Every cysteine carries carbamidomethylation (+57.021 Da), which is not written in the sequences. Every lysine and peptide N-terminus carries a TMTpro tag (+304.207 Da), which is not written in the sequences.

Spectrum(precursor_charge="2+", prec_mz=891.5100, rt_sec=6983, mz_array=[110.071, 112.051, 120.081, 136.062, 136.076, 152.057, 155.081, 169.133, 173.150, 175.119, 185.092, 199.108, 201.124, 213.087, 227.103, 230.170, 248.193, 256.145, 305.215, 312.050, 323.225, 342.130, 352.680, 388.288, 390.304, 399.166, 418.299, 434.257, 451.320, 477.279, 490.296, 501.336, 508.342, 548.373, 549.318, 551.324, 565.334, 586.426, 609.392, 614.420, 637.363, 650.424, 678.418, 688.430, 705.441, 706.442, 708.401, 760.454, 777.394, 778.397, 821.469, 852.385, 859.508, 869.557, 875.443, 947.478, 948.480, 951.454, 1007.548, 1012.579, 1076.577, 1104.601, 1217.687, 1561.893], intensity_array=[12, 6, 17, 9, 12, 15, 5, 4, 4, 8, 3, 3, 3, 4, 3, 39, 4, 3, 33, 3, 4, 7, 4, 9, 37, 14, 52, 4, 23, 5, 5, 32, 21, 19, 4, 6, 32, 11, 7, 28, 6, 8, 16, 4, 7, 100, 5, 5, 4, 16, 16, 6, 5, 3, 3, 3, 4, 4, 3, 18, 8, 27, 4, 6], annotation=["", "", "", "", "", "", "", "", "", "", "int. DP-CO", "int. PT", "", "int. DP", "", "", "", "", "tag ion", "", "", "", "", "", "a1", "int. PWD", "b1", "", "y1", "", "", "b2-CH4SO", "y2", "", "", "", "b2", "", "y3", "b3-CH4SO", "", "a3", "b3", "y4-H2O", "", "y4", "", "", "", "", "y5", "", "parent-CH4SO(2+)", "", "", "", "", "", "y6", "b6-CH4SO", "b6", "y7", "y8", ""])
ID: IM[+15.9949]LPWDPTGK
ID confidence: 99%
Theoretical neutral mass: 1781.0043 Da
Explained intensity: 63%
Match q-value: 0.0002
Source protein: Small ribosomal subunit protein uS3 (RPS3, P23396)
Protein's organism: Homo sapiens
Precursor neutral mass: 1781.005 Da
Residues the ladder does not order: none

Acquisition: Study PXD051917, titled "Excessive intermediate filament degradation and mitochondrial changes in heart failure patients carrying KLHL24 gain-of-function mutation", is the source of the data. Source species: Homo sapiens. The digesting enzyme was trypsin. Setup: Orbitrap Exploris 480, HCD.